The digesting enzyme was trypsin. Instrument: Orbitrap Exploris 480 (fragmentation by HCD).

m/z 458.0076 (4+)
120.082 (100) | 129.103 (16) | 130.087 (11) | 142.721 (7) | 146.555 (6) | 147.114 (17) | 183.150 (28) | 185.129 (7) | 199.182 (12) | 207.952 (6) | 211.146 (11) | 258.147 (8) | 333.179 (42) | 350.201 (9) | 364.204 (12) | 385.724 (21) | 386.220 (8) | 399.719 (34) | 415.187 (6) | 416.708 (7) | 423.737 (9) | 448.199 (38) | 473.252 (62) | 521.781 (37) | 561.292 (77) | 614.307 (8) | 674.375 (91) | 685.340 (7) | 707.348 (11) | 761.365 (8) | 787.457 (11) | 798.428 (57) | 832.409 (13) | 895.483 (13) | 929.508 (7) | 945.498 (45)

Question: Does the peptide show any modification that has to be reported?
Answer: The answer is no.

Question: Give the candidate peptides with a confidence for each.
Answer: {"KHSNFIAFPILLDGEK": "very high"}

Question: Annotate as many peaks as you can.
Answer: immonium F at 120.082, y1-H2O at 129.103, y1-NH3 at 130.087, y1 at 147.114, internal-PI-CO at 183.150, internal-IA at 185.129, internal-PI at 211.146, y2-H2O at 258.147, y3 at 333.179, b6(2+) at 364.204, y7-NH3(2+) at 385.724, b7(2+) at 399.719, internal-LDGE at 415.187, b8(2+) at 473.252, b9(2+) at 521.781, y5 at 561.292, b5 at 614.307, y6 at 674.375, y7 at 787.457, b7 at 798.428, b8 at 945.498

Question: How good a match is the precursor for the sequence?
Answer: The expected m/z is 458.0044, making the error +7.1 ppm.

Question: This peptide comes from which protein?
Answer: Chaperone protein HtpG (htpG, A0A4P6HHB8, Solidesulfovibrio carbinolicus), residues 201 to 216.